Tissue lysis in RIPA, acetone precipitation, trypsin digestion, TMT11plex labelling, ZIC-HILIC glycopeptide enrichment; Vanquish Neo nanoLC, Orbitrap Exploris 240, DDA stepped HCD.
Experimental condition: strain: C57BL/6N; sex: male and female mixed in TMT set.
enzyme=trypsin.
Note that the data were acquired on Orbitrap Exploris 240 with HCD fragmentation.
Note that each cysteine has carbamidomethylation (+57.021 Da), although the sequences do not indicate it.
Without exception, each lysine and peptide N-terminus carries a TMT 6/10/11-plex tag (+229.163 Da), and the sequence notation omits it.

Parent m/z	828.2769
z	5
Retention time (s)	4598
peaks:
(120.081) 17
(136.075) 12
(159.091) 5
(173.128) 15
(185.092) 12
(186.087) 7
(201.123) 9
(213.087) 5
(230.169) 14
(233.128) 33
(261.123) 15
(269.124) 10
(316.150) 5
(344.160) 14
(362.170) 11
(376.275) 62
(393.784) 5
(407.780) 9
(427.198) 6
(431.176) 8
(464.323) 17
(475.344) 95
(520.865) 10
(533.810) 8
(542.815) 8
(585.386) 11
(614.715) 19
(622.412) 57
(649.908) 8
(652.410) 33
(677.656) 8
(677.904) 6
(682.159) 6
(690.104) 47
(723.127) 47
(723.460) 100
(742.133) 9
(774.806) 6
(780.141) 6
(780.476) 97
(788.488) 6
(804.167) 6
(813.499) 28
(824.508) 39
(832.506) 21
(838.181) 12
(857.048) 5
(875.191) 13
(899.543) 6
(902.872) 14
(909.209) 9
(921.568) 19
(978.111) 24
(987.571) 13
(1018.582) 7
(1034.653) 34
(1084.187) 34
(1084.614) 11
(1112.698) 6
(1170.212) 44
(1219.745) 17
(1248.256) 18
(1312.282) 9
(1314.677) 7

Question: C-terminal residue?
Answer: That is lysine (K).

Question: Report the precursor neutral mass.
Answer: 4136.348 Da, where the mass equals 5 times (m/z − 1.00728).

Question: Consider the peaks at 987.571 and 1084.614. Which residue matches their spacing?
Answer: Spacing 97.043 -> proline (P), residue mass 97.053.

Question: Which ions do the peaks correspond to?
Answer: y1 = 376.275, y2 = 475.344, y3 = 622.412, y4 = 723.460, y5 = 824.508, y6 = 987.571, y7 = 1084.614, y7++ = 542.815, y9 = 1314.677, b3++ = 407.780, b4++ = 464.323, b5++ = 520.865, b6++ = 585.386, b7++ = 649.908, b9++ = 857.048, b10++ = 921.568, b10+++ = 614.715, b11++ = 978.111, b11+++ = 652.410, b12++ = 1034.653, b12+++ = 690.104, b13++ = 1084.187, b13+++ = 723.127, b14++ = 1112.698, b14+++ = 742.133, b15++ = 1170.212, b15+++ = 780.476, b16++ = 1219.745, b16+++ = 813.499, b17++ = 1248.256, b17+++ = 832.506, b18++ = 1312.282, b18+++ = 875.191, b22+++ = 1018.582, y7-H2O++ = 533.810, TV-CO internal = 173.128, DP-CO internal = 185.092, GQ internal = 186.087, TV internal = 201.123, DP internal = 213.087, PY-CO internal = 233.128, PY internal = 261.123, TVD internal = 316.150, PYT-H2O internal = 344.160, PYT internal = 362.170, TVDD internal = 431.176, immonium F = 120.081, immonium Y = 136.075, tag ion = 230.169

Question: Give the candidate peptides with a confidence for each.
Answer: KNIILEEGKEILVGDVGQTVDDPYTTFVK - secure, 99%

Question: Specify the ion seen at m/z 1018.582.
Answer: At m/z 1018.582: b22+++, corresponding to the first 22 residues (KNIILEEGKEILVGDVGQTVDD), charge 3+.

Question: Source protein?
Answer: Cofilin-1 (Cfl1, P18760), residues 45 to 73.